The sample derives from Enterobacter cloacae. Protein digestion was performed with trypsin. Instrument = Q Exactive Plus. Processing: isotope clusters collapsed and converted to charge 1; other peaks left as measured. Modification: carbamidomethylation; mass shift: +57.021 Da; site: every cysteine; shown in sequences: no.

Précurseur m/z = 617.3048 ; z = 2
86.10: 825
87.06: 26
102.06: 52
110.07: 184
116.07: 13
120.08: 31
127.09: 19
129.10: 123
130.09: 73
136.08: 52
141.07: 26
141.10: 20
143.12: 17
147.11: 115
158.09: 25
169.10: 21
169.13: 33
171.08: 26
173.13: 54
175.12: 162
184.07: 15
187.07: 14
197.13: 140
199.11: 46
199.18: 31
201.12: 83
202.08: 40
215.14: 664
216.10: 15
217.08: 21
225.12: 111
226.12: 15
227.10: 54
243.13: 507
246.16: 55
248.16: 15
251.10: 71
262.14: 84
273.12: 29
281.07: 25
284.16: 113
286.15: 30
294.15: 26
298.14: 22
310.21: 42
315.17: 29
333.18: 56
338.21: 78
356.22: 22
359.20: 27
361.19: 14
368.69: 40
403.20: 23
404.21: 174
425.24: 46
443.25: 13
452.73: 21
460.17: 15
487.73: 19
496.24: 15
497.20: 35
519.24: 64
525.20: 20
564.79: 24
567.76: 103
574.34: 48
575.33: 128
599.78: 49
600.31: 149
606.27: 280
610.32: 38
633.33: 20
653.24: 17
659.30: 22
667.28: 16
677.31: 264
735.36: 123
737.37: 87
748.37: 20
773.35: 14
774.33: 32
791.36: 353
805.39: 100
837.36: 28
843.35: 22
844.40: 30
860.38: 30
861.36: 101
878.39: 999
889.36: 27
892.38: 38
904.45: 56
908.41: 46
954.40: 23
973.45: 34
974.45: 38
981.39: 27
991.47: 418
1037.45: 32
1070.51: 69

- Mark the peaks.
  147.11: y(1), 262.14: y(2), 333.18: y(3), 404.21: y(4), 519.24: y(5), 606.27: y(6), 677.31: y(7), 791.36: y(8), 878.39: y(9), 991.47: y(10), 496.24: y(10) 2+, 243.13: b(2), 356.22: b(3), 443.25: b(4), 129.10: y(1)-H2O, 130.09: y(1)-NH3, 315.17: y(3)-H2O, 659.30: y(7)-H2O, 773.35: y(8)-H2O, 774.33: y(8)-NH3, 860.38: y(9)-H2O, 861.36: y(9)-NH3, 974.45: y(10)-NH3, 487.73: y(10)-NH3 2+, 225.12: b(2)-H2O, 338.21: b(3)-H2O, 425.24: b(4)-H2O, 610.32: b(6)-H2O, 102.06: a(1), 215.14: a(2), 173.13: internal IS-CO, 184.07: internal SN-H2O, 187.07: internal DA, 201.12: internal IS, 202.08: internal SN, 273.12: internal SNA, 86.10: imm(L/I), 87.06: imm(N)

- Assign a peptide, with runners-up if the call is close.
  ELISNASDAADK
Match probability: 90%
Competing matches: -

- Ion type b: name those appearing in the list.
  b2, b3 and b4.

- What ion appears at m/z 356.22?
  mz=356.22; ion=b(3); description=the first 3 residues (ELI), charge 1+